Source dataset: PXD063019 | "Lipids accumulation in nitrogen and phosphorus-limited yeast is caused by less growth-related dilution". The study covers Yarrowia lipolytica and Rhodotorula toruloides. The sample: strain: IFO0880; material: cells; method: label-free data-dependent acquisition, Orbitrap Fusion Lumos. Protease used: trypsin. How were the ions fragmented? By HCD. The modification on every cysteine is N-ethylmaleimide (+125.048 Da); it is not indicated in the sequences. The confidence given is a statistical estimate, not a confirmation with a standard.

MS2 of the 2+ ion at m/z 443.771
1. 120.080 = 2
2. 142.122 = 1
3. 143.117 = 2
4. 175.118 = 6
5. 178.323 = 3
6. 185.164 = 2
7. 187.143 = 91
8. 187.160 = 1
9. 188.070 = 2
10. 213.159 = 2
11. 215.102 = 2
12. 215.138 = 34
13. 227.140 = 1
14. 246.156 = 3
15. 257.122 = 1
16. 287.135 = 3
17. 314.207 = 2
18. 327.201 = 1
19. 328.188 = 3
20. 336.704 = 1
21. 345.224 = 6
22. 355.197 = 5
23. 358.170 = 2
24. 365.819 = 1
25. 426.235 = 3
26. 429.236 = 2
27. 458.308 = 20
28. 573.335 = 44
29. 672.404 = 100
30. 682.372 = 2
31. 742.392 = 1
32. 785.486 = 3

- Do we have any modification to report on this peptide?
  No.

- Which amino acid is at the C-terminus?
  It is arginine (R).

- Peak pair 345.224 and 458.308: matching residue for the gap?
  Gap 113.084: leucine or isoleucine (L/I), residue mass 113.084.

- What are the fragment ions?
  175.118 y1 | 246.156 y2 | 345.224 y3 | 458.308 y4 | 573.335 y5 | 672.404 y6 | 336.704 y6++ | 785.486 y7 | 215.138 b2 | 314.207 b3 | 429.236 b4 | 328.188 y6-NH3++ | 187.143 a2 | 185.164 internal LV-CO | 213.159 internal LV | 215.102 internal VD

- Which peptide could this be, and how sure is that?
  {"TLVDLVAR": 0.99}

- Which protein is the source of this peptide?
  SNF7 family protein (Rt10032_c16g5709, A0A511KMT0, Rhodotorula toruloides), residues 53 to 60; it is shared, with other genes numbering 3.

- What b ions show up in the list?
  b2, b3 and b4.